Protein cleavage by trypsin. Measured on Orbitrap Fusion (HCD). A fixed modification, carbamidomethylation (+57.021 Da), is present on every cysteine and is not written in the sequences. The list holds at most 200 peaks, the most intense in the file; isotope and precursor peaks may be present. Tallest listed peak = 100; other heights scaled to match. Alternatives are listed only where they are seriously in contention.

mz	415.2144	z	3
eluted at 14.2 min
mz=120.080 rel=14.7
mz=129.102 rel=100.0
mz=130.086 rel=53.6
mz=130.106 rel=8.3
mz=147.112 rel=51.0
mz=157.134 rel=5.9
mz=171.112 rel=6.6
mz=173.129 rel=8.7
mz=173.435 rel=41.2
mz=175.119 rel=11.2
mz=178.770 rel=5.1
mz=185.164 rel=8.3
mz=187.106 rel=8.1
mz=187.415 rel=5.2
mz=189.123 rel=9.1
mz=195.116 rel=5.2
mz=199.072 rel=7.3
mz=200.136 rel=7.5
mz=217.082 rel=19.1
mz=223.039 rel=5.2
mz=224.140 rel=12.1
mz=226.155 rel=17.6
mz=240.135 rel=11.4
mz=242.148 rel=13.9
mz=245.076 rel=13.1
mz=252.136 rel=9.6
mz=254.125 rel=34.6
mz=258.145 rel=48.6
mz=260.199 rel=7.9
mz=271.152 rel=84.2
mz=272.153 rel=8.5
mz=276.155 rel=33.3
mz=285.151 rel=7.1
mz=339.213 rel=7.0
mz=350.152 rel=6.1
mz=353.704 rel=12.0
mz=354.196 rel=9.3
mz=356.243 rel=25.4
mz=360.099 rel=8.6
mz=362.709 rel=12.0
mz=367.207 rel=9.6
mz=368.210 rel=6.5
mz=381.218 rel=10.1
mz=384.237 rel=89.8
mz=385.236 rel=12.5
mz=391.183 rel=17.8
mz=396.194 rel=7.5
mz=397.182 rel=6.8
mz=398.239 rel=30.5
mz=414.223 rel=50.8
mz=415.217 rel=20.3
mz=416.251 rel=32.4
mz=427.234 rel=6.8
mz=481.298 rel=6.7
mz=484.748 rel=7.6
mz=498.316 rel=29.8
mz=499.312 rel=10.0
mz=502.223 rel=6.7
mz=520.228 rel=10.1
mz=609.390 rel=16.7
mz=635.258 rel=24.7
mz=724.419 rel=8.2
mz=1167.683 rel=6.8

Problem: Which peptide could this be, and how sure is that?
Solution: NRLPKDEN[Deamidated]EK
Probability correct: 99%
Runners-up: none found

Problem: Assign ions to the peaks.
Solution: 129.102 = y1-H2O+, 130.086 = y1-NH3+, 130.106 = y1-H2O+ 13C, 147.112 = y1+, 217.082 = internal DE-CO, 226.155 = internal PK, 245.076 = internal DE, 254.125 = b2-NH3+, 258.145 = y2-H2O+, 271.152 = b2+, 272.153 = b2+ 13C, 276.155 = y2+, 353.704 = b6-H2O++, 354.196 = b6-NH3++, 356.243 = a3+, 362.709 = b6++, 367.207 = b3-NH3+, 384.237 = b3+, 391.183 = y3+, 415.217 = prec+++, 427.234 = b7++, 481.298 = b4+, 484.748 = b8++, 502.223 = y4-H2O+, 520.228 = y4+, 609.390 = b5+, 635.258 = y5+, 724.419 = b6+

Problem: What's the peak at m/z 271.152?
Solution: Peak m/z 271.152 -> b2+: the first 2 residues (NR), charge 1+.

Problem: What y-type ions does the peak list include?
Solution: y1, y2, y3, y4 and y5.